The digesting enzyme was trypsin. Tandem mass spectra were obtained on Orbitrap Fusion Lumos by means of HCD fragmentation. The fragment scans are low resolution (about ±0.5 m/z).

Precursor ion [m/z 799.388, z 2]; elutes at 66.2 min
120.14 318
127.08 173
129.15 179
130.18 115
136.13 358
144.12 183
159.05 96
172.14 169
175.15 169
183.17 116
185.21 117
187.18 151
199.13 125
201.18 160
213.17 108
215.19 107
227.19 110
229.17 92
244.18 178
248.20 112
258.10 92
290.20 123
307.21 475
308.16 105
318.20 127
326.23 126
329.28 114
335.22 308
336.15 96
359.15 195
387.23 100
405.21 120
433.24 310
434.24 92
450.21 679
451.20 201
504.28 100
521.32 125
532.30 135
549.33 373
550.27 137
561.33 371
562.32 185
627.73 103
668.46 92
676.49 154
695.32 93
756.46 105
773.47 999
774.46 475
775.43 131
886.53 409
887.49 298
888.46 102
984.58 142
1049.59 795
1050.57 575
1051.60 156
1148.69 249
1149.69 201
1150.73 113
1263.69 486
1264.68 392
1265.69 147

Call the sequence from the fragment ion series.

Precursor: m/z 799.388; charge: 2+; neutral mass: 1596.761 Da.

Starting from water plus a proton (19.018), the y series reads from the C-terminus:
y1 175.15: +156.13 = R
y? 561.33: +386.18 = a gap, left open
y? 676.49: +115.16 = D
y? 773.47: +96.98 = P
y? 886.53: +113.06 = L/I
y? 1049.59: +163.06 = Y
y? 1148.69: +99.10 = V
y? 1263.69: +115.00 = D
Last y ion to MH+: 334.08 = a gap, left open

b ladder from the N-terminus, baseline proton = 1.007:
b1 172.14: +171.13 = N with the terminal +57.02
b3 450.21: +278.07 = perhaps D + Y, or F + M, or M + M(+15.99) (order unknown)
b4 549.33: +99.12 = V

b 172.14 plus y 1263.69 differs from the neutral mass plus two protons by 162.95 = Y

Result: (+57.02)-NYDVYLPD[386.18]R, incomplete where a mass is shown. Read L as L or I.

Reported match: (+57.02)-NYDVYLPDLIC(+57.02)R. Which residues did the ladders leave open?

The gap of 386.18 is LIC(+57.02), calculated 386.199.
Its calculated mass is 1596.761 Da, and the precursor gives 1596.761.

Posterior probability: 85%
Labelled peaks:
773.47  y(6)
1049.59  y(8)
450.21  b(3)
1050.57  y(8) 13C
1263.69  y(10)
307.21  a(2)
774.46  y(6) 13C
886.53  y(7)
1264.68  y(10) 13C
549.33  b(4)
561.33  y(4)
136.13  imm(Y)
433.24  b(3)-17
335.22  y(2) or b(2)
887.49  y(7) 13C
1148.69  y(9)
1149.69  y(9) 13C
451.20  b(3) 13C
562.32  y(4) 13C
144.12  a(1)
172.14  b(1)
175.15  y(1)
676.49  y(5)
550.27  b(4) 13C
532.30  b(4)-17
318.20  b(2)-17 or y(2)-17
521.32  a(4)
756.46  y(6)-17
387.23  y(6)^2
695.32  b(5)-17
434.24  b(3)-17 13C